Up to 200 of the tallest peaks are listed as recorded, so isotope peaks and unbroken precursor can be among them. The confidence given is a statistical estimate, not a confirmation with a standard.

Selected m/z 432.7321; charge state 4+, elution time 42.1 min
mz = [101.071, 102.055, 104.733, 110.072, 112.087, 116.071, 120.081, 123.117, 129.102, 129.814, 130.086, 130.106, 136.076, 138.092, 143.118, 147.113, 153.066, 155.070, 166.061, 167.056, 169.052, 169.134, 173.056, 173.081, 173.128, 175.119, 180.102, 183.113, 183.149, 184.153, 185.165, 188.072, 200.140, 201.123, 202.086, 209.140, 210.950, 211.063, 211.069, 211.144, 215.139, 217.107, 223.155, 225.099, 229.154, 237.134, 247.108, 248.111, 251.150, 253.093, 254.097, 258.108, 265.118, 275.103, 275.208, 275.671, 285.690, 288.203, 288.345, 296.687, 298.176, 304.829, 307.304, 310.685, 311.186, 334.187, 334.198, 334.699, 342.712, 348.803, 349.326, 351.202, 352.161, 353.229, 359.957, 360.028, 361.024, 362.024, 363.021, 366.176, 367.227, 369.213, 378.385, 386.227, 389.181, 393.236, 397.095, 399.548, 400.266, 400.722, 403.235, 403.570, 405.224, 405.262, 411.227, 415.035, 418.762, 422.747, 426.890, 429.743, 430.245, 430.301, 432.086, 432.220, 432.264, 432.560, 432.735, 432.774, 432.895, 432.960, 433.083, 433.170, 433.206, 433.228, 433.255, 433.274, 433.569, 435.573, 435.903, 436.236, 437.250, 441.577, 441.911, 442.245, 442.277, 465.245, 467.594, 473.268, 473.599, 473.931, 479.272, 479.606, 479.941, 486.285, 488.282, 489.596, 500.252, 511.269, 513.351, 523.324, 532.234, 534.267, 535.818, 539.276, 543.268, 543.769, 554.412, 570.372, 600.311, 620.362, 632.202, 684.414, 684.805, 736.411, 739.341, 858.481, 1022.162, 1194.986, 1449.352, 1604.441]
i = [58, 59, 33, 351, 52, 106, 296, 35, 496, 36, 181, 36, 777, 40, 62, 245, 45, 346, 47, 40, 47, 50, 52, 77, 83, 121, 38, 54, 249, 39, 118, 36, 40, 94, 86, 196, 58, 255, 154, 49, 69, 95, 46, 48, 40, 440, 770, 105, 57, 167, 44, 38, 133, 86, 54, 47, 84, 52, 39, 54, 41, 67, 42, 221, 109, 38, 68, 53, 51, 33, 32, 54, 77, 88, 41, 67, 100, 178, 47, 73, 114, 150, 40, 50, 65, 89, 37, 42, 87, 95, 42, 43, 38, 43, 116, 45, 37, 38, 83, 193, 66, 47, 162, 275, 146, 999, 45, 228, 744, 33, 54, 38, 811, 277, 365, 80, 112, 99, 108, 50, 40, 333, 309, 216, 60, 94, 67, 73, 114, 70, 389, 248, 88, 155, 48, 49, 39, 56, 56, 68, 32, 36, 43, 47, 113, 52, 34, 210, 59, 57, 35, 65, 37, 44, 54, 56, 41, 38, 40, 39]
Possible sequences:
#1 EYLDHVLSSNGLRPK	0.99
Chemical formula: C76H122N22O24; Theoretical neutral mass: 1726.9002 Da; Precursor error: -0.5 ppm; Intensity explained: 30%; Source protein: HTH-type transcriptional regulator CysL (cysL, P39647); Protein's organism: Bacillus subtilis; Order not fixed by the main ion series: E1-Y2, R13-P14
Fragment assignments: y1 147.113, y3 400.266, y4 513.351, y5 570.372, y5^2 285.690, y6 684.414, y6^2 342.712, y7^2 386.227, y8 858.481, y8^2 429.743, y9^2 486.285, y10^2 535.818, y11^3 403.235, y12^3 441.577, y13^3 479.272, y1-18 129.102, y1-17 130.086, y6-17^2 334.198, b2-18 275.103, b6-18 739.341, a1 102.055, a2 265.118, precursor^4 432.735, int DHV 352.161, int LDH 366.176, int HVLS 437.250, int LDHV 465.245, imm H 110.072, imm R-17 112.087, imm Y 136.076, y1-18 iso1 130.106, y6-17^2 iso1 334.699, y11^3 iso1 403.570, y8^2 iso1 430.245, y12^3 iso1 441.911, y12^3 iso2 442.245, y13^3 iso1 479.606, y13^3 iso2 479.941

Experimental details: The sample comes from Bacillus subtilis subsp. subtilis str. 168. Whole-cell crosslinking mass spectrometry maps protein-protein interactions in Bacillus subtilis. Cells were crosslinked in suspension with the cleavable crosslinker DSSO, lysed, and this dataset covers the cell debris (insoluble) proteome, digested, enriched and fractionated by strong cation exchange and peptide size exclusion chromatography. Interactions were used to validate AlphaFold-Multimer structural models. Protease used: trypsin. Data acquired on Q Exactive HF.